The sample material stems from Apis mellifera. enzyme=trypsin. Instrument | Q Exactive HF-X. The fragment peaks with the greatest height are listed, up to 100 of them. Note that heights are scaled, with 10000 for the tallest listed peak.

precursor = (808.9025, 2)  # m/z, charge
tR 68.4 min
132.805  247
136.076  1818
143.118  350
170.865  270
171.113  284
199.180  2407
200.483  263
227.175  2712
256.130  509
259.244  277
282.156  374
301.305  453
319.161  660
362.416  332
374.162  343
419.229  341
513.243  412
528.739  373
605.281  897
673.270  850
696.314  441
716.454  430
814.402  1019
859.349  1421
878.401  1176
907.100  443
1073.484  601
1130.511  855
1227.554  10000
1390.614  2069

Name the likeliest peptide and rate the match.
IIYPGTLWC(+57.02)GHGN(+0.98)K - highly likely

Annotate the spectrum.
[(1227.55, "y11"), (227.18, "b2"), (199.18, "a2"), (1390.61, "y12"), (136.08, "imm Y"), (859.35, "y7"), (605.28, "y11-H2O^2"), (1130.51, "y10"), (673.27, "y6"), (319.16, "y3"), (1073.48, "y9"), (256.13, "internal-PGT"), (513.24, "y5"), (528.74, "y9-NH3^2")]

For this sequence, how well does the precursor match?
The theoretical value, m/z 808.8981, yields a relative error of +5.4 ppm.

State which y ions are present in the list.
y3, y5, y6, y7, y9, y10, y11 and y12.

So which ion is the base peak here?
Ion: y11. m/z: 1227.554. Corresponds to the last 11 residues (PGTLWCGHGNK), charge 1+.